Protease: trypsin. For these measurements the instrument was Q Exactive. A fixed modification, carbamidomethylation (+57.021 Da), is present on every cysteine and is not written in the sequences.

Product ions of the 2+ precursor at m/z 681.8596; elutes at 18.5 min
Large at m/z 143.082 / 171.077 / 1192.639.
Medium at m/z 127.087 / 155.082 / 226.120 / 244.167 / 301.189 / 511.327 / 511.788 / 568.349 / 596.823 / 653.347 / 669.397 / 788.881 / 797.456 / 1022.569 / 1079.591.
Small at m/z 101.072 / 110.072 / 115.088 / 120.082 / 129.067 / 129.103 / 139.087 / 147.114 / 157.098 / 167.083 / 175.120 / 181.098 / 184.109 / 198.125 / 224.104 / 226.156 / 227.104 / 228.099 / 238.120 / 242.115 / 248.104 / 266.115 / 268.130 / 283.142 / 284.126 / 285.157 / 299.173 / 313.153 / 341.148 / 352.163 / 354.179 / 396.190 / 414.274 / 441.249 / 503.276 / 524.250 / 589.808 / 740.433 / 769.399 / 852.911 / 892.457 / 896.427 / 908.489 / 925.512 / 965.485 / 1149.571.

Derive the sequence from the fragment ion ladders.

Precursor m/z 681.8596 at 2+ works out to 1361.705 Da neutral mass.

y series, read from the C-terminus, beginning at water plus a proton (19.018):
y1 147.114: +128.096 = K
y2 244.167: +97.053 = P
y3 301.189: +57.022 = G
y4 414.274: +113.085 = L/I
y5 511.327: +97.053 = P
y6 568.349: +57.022 = G
y7 669.397: +101.048 = T
y8 740.433: +71.036 = A
y9 797.456: +57.023 = G
y10 925.512: +128.056 = Q
y11 1022.569: +97.057 = P
y12 1079.591: +57.022 = G
y13 1192.639: +113.048 = P(+15.99)
End of the y ladder to MH+: 170.07 = an unassigned stretch

Beginning at a proton (1.007), read the b ions from the N-terminus:
b? 171.077: +170.070 = an unassigned stretch
b? 284.126: +113.049 = P(+15.99)
b? 341.148: +57.022 = G

These singly charged ions give only part of the sequence: <gap 170.070>P[+15.9949]GPQGATGPLGPK. Each L may be isoleucine.

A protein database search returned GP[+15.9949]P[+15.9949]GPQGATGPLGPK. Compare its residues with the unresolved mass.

- GP[+15.9949]: calculated 170.069, observed 170.070
Peptide mass: 1361.694 Da (calculated).

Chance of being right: 0.90
Ions assigned:
ion	m/z
a2	143.08
b2	171.08
y13	1192.64
y9	797.46
y14 2+	653.35
y3	301.19
int(GP-CO)	127.09
y12	1079.59
y7	669.40
int(GP)	155.08
y2	244.17
y11	1022.57
y6	568.35
y13 2+	596.82
y5	511.33
int(PQ)	226.12
y11 2+	511.79
b3	284.13
b3-H2O	266.12
y1-H2O	129.10
b4	341.15
y2-H2O	226.16
Imm-Q	101.07
y8	740.43
y1	147.11
int(P[+15.9949]GPQ)	396.19
y10	925.51
y10-NH3	908.49
int(GPQ)	283.14
int(P[+15.9949]P[+15.9949])	227.10
y11-NH3 2+	503.28
a4	313.15
int(PQ-CO)	198.13
int(P[+15.9949]GP)	268.13
int(PQGA)	354.18
int(P[+15.9949]GPQGA)	524.25
y4	414.27
int(GA)	129.07